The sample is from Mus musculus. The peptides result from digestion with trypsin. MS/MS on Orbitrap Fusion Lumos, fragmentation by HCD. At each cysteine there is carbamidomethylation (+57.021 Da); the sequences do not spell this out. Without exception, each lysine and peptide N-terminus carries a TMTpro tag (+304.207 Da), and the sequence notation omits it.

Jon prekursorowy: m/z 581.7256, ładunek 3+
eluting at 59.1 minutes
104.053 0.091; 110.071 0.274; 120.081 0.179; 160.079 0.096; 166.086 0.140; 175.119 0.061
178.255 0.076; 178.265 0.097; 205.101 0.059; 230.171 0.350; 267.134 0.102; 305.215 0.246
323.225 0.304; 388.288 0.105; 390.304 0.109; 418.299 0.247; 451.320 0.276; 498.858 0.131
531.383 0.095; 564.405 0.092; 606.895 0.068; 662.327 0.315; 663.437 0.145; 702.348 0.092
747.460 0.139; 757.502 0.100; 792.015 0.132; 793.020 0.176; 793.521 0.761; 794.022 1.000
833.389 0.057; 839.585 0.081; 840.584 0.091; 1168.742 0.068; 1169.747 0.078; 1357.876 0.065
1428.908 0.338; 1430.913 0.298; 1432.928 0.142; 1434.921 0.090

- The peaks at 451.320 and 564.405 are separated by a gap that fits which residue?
  Difference 113.085, in line with leucine or isoleucine (L/I) (residue mass 113.084).

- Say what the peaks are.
  451.320 → y1 +K
564.405 → y2 +L
498.858 → y3(2+) +K
606.895 → y5(2+) +TD
663.437 → y6(2+) +L
418.299 → b1 +I
531.383 → b2 +L
747.460 → b4 +TD
390.304 → a1
305.215 → whole tag

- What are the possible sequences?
  ILTDKLK
Assignment confidence: firm